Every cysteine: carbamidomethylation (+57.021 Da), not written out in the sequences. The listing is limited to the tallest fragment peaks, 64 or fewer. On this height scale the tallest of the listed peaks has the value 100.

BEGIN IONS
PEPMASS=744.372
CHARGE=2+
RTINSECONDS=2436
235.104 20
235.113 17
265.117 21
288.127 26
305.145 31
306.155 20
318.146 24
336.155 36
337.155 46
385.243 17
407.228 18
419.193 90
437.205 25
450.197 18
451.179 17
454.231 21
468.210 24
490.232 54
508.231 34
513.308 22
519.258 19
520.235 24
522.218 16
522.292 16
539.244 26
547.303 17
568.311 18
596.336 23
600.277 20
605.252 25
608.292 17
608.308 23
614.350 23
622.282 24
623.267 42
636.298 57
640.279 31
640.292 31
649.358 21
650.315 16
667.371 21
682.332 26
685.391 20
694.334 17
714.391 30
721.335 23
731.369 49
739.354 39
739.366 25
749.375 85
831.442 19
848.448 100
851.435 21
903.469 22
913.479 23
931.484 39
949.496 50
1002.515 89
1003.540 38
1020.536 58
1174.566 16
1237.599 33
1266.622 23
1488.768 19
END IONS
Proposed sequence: AYTTAQLVTAYTNA (99%)
PTMs: none
Molecular formula: C66H102N16O23
Share of listed intensity explained: 56%
Backbone bonds with an ion: 9 of 13
From protein: S-layer protein (rsaA, P35828)
Position in protein: 2-15
Organism: Caulobacter vibrioides
Stretches of unproven order: A1-Y2, A5-Q6, T12-A14
Fragment ions: b8 848.45 | b4-H2O 419.19 | b10-H2O 1002.52 | b7 749.38 | b10 1020.54 | b6 636.30 | b5-H2O 490.23 | b9 949.50 | b7-H2O 731.37 | y6-NH3 623.27 | b9-H2O 931.48 | b3 336.16 | y3 305.15 | y6 640.29 | y5 539.24 | b4 437.21 | y7 739.37 | y6-H2O 622.28 | b3-H2O 318.15 | y4 468.21 | b12-H2O 1266.62 | int(YT) 265.12 | b2 235.10 | y4-H2O 450.20 | y4-NH3 451.18 | int(LVTA) 385.24 | y5-NH3 522.22

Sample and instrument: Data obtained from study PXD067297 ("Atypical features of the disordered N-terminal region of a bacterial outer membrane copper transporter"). The sample derives from Caulobacter vibrioides NA1000. Recorded for this sample: strain: NA1000; medium: PYE. Enzyme: trypsin. Instrument used: timsTOF Pro.